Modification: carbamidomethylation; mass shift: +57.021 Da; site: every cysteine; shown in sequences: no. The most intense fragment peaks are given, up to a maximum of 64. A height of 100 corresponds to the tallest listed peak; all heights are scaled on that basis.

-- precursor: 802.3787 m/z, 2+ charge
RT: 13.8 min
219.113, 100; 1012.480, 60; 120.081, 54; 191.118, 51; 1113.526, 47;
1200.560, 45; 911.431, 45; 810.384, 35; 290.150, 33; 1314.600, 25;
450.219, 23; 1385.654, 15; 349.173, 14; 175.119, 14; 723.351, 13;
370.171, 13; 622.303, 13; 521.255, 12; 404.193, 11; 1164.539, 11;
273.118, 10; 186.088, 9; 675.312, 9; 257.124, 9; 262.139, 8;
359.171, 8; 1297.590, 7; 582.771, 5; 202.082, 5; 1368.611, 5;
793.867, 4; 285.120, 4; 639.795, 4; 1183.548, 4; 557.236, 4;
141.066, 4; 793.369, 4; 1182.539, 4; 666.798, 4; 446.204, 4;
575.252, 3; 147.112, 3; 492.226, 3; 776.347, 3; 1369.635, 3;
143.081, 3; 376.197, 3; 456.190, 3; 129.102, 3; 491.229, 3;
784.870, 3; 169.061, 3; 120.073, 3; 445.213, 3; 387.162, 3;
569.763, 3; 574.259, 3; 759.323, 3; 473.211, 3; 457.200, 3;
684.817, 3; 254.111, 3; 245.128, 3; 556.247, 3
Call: FAANSTTTSTTATSDK
Chance of being right: 99%
PTMs: none; Calculated mass: 1602.7373 Da; Matched intensity: 83%; Bond coverage: 14 of 15; Residues the ladder does not order: F1-A2
Fragment assignments: y1 147.11, y2 262.14, y3 349.17, y4 450.22, y5 521.26, y6 622.30, y7 723.35, y8 810.38, y9 911.43, y10 1012.48, y11 1113.53, y12 1200.56, y13 1314.60, b2 219.11, b3 290.15, b4 404.19, b5 491.23, y1-H2O 129.10, y12-H2O 1182.54, y14-NH3 1368.61, b4-NH3 387.16, b5-H2O 473.21, b6-H2O 574.26, b7-H2O 675.31, a2 191.12, a4 376.20, prec-H2O²⁺ 793.37, prec-NH3²⁺ 793.87, internal-AA 143.08, internal-AN 186.09, internal-NS 202.08, internal-AAN 257.12, internal-ANS 273.12, immonium F 120.08, y12-H2O iso1 1183.55

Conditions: Organism(s): Nezara viridula. Enzyme: trypsin. Instrument of acquisition: Q Exactive Plus.